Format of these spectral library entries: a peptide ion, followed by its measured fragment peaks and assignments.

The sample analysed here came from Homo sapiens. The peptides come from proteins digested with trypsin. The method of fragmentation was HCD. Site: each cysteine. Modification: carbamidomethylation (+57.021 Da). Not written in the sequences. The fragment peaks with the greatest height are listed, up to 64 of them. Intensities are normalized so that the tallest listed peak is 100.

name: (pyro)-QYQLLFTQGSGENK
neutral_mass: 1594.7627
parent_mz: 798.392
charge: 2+
mz_array: [110.072, 112.088, 120.081, 128.071, 129.067, 129.103, 130.066, 130.087, 133.043, 136.076, 141.103, 143.118, 147.113, 157.134, 173.129, 175.120, 183.150, 185.093, 185.166, 187.072, 197.129, 199.182, 201.123, 211.144, 215.140, 226.119, 227.175, 228.135, 229.119, 234.146, 235.117, 244.166, 246.158, 247.108, 254.151, 261.157, 275.103, 292.131, 375.167, 403.162, 447.222, 459.160, 481.227, 488.253, 516.247, 534.255, 591.276, 629.332, 701.330, 702.305, 719.325, 734.322, 736.362, 805.419, 820.384, 835.428, 911.500, 949.443, 950.428, 967.450, 1032.512, 1062.517, 1080.538, 1193.612]
intensity_array: [9, 3, 16, 2, 3, 12, 4, 6, 2, 10, 2, 3, 8, 2, 4, 10, 2, 2, 2, 2, 3, 3, 6, 2, 3, 4, 2, 3, 3, 2, 2, 3, 2, 7, 3, 9, 9, 5, 4, 100, 6, 3, 2, 7, 30, 4, 15, 6, 2, 7, 4, 2, 2, 6, 18, 3, 5, 4, 4, 27, 2, 2, 9, 2]
ann: [null, null, "imm. F", null, null, "y1-H2O", null, "y1-NH3", null, "imm. Y", null, null, "y1", null, null, null, null, null, null, "GE internal", null, "LL-CO internal", null, null, null, null, "LL internal", null, null, null, null, null, null, "a2", null, "y2", "b2", "YQ internal", "a3", "b3", "y4", null, null, "a4", "b4", "y5", "y6", "b5", "y7-H2O", "y7-NH3", null, null, null, null, "y8", null, null, "y9-H2O", "y9-NH3", "y9", null, null, "y10", "y11"]
Confidence in the match: 99%